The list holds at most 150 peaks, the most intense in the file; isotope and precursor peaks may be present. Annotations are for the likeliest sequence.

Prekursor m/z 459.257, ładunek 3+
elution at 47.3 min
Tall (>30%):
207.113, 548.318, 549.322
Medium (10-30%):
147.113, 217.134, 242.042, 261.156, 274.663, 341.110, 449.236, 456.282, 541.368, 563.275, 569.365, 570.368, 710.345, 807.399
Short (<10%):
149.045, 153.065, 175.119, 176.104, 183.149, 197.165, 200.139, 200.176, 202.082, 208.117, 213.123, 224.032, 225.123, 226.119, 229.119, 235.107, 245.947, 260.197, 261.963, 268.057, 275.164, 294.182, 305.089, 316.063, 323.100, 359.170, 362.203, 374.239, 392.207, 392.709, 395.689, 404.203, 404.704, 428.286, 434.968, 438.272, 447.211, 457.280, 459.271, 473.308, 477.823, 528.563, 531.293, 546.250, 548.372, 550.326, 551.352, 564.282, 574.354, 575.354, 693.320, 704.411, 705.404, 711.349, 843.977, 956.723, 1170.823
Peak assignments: 147.113 (y1); 261.156 (y2); 362.203 (y3); 449.236 (y4); 225.123 (y4^2+); 563.275 (y5); 710.345 (y6); 807.399 (y7); 404.203 (y7^2+); 456.282 (b4); 569.365 (b5); 546.250 (y5-NH3); 693.320 (y6-NH3); 395.689 (y7-NH3^2+); 438.272 (b4-H2O); 551.352 (b5-H2O); 200.176 (a2); 428.286 (a4); 541.368 (a5); 359.170 (internal PFN); 404.704 (y7^2+ 13C); 564.282 (y5 13C); 570.368 (b5 13C); 711.349 (y6 13C)
Top hit: KVVEIPFNSTNK
Est. probability: 99%
Competing matches: none in contention
Modifications: none | Calculated mass: 1374.7507 Da | Share of listed intensity explained: 35% | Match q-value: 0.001 | Protein match: Sodium/potassium-transporting ATPase subunit alpha (A4LAB2) | Protein positions: 481-492 | Measured neutral mass: 1374.749 Da | Stretches of unproven order: K1-E4

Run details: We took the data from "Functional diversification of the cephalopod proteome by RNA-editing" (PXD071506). Organisms in this study: Homo sapiens and Doryteuthis pealeii. The study examines how extensive ADAR-mediated RNA editing (protein recoding) in the squid Doryteuthis pealeii reshapes the proteome, covering protein abundance, stability, subcellular localization, post-translational modifications and enzyme activity. It uses multi-protease abundance proteomics, phosphoproteomics and solvent-shift assays, with follow-up functional work on edited variants of the E3 ligase MARCHF5. Protease for the digest: trypsin. Spectra were recorded on Orbitrap Exploris 480 using HCD fragmentation.